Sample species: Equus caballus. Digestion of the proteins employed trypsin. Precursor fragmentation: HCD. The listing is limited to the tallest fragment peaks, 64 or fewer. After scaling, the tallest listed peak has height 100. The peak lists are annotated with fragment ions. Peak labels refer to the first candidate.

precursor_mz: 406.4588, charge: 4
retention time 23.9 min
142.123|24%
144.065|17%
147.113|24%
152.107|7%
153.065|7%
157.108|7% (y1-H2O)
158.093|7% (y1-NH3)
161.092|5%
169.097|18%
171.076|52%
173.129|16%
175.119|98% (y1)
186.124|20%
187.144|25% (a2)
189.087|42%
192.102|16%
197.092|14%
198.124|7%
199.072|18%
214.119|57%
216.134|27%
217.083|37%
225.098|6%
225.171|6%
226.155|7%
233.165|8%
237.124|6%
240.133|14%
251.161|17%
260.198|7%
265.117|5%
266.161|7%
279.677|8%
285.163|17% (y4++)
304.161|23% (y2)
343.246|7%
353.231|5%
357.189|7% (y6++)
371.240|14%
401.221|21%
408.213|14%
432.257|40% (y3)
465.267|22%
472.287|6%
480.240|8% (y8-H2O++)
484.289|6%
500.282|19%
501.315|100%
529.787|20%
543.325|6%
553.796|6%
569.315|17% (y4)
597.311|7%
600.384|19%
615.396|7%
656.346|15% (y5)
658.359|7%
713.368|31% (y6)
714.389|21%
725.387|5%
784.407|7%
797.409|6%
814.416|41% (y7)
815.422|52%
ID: LTDTSKYTGSHKER
Probability correct: 99%
Modified residues: none | Chemical formula: C68H111N21O25 | Monoisotopic mass: 1621.8060 Da | Precursor error: +0.1 ppm | Backbone bonds with an ion: 7 of 13 | Precursor neutral mass: 1621.806 Da | Residues whose order the peaks leave open: L1-Y7